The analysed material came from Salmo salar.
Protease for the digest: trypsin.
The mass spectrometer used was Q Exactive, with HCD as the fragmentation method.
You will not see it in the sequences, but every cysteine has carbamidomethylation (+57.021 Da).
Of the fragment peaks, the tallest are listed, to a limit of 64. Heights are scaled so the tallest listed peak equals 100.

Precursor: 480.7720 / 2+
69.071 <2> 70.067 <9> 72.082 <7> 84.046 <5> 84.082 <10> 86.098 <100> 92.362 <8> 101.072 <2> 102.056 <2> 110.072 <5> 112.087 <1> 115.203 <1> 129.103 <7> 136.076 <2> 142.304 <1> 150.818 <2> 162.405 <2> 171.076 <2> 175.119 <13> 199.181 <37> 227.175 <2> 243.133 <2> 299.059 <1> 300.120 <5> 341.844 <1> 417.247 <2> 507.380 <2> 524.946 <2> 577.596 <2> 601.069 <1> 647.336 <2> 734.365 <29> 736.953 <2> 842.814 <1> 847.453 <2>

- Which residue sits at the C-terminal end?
  R, that is, arginine.

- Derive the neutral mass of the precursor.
  Neutral mass = 2 × (m/z − 1.00728) = 959.529 Da.

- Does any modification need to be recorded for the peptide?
  None.

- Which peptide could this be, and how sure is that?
  LISTEIER
Probability: 98%

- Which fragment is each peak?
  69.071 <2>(none) 70.067 <9>(none) 72.082 <7>(none) 84.046 <5>(Imm-E-H2O) 84.082 <10>(none) 86.098 <100>(Imm-L/I) 92.362 <8>(none) 101.072 <2>(none) 102.056 <2>(Imm-E) 110.072 <5>(none) 112.087 <1>(Imm-R-NH3) 115.203 <1>(none) 129.103 <7>(none) 136.076 <2>(none) 142.304 <1>(none) 150.818 <2>(none) 162.405 <2>(none) 171.076 <2>(none) 175.119 <13>(y(1)) 199.181 <37>(a(2)) 227.175 <2>(b(2)) 243.133 <2>(internal-EI) 299.059 <1>(none) 300.120 <5>(none) 341.844 <1>(none) 417.247 <2>(y(3)) 507.380 <2>(none) 524.946 <2>(none) 577.596 <2>(none) 601.069 <1>(none) 647.336 <2>(y(5)) 734.365 <29>(y(6)) 736.953 <2>(none) 842.814 <1>(none) 847.453 <2>(y(7))

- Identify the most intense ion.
  The ion Imm-L/I accounts for m/z 86.098: the immonium ion of leucine or isoleucine.

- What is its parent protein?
  KH domain-containing, RNA-binding, signal transduction-associated protein 1 (LOC100380864, A0A1S3SNT4), residues 41 to 48.